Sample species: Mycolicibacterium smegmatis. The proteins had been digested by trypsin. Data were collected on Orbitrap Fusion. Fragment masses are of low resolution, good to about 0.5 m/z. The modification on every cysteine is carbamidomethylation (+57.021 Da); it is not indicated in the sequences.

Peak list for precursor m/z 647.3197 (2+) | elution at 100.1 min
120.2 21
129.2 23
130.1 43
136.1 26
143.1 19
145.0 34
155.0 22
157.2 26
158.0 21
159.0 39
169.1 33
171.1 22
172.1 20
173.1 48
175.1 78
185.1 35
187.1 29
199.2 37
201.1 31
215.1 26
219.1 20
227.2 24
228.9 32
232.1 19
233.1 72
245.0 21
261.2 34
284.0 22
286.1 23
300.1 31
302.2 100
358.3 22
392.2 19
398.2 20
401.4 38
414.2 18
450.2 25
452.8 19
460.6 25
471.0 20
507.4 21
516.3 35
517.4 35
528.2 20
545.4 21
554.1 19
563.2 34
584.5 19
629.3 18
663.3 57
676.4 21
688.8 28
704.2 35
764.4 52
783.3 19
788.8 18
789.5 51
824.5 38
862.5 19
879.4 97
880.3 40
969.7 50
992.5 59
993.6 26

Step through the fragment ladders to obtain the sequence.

The 2+ precursor ion, m/z 647.3197, has neutral mass 1292.625 Da.

y series, read from the C-terminus, beginning at water plus a proton (19.018):
y1 175.1: +156.1 = R
y3 401.4: +226.3 = a gap, perhaps E + P, or L/I + L/I
y4 516.3: +114.9 = D
y5 663.3: +147.0 = F
y6 764.4: +101.1 = T
y7 879.4: +115.0 = D
y8 992.5: +113.1 = L/I
From the last y ion to the intact peptide (MH+): 301.1 = a gap, perhaps D + W

b series, read from the N-terminus, starting from a proton (1.007):
b2 173.1: +172.1 = a gap, perhaps A + T, or D + G
b3 302.2: +129.1 = E

So far the sequence reads <172.1>ELDTFD<226.3>R, with masses in place of the unread parts. L stands for leucine or isoleucine, which have the same mass.

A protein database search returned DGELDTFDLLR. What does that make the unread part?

DG weighs 172.048, for the gap of 172.1.
LL weighs 226.168, for the gap of 226.3.
The whole peptide comes to 1292.625 Da, against 1292.625 measured.

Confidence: confident
Ion assignments: y1 175.1 | y3 401.4 | y4 516.3 | y5 663.3 | y6 764.4 | y7 879.4 | y8 992.5 | b2 173.1 | b3 302.2 | y1-H2O 157.2 | b2-H2O 155.0 | b3-H2O 284.0 | a2 145.0 | F immonium 120.2 | y7 isotope 880.3 | y8 isotope 993.6